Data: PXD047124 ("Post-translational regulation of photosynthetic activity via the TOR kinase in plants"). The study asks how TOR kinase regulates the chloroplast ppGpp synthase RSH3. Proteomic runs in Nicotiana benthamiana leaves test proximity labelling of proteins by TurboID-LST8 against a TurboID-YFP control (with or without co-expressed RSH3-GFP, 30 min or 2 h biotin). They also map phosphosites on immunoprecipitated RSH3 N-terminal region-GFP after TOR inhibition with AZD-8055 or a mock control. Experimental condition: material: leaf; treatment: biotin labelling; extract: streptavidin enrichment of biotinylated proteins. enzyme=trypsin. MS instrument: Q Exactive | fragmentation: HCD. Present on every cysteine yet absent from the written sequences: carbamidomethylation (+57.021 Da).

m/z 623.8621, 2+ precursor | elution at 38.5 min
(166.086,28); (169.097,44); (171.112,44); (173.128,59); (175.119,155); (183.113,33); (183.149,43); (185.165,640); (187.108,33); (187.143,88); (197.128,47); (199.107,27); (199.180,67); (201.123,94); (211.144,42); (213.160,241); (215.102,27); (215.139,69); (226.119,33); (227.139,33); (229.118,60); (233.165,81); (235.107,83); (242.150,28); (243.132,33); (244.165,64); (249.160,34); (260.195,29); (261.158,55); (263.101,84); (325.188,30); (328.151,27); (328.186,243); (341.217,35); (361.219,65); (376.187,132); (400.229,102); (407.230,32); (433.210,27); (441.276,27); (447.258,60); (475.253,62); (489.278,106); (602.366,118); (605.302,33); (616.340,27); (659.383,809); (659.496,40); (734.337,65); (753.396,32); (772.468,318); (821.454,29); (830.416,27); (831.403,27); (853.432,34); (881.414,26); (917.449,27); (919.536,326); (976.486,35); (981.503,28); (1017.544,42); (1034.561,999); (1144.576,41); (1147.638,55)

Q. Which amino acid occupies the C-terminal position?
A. The residue is arginine (R).

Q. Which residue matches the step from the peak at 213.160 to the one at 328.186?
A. Between the peaks lies a gap of 115.026, matching aspartate (D), for which the residue mass is 115.027.

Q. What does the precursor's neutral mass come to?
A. 1245.710 Da, where the mass equals 2 times (m/z − 1.00728).

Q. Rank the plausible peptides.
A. VIDFLGLQSVR, confident, 99%

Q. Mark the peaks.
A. 1034.561 = y9 | 659.383 = y6 | 185.165 = a2 | 919.536 = y8 | 772.468 = y7 | 328.186 = b3 | 213.160 = b2 | 175.119 = y1 | 376.187 = internal IDF | 602.366 = y5 | 489.278 = y4 | 201.123 = internal ID-CO | 263.101 = internal DF | 235.107 = internal DF-CO | 233.165 = internal FL-CO | 361.219 = y3 | 475.253 = b4 | 229.118 = internal ID | 447.258 = a4 | 261.158 = internal FL | 1147.638 = y10 | 169.097 = internal SV-H2O | 171.112 = internal LG | 1017.544 = y9-NH3 | 187.108 = internal SV | 242.150 = internal LQ | 433.210 = internal DFLG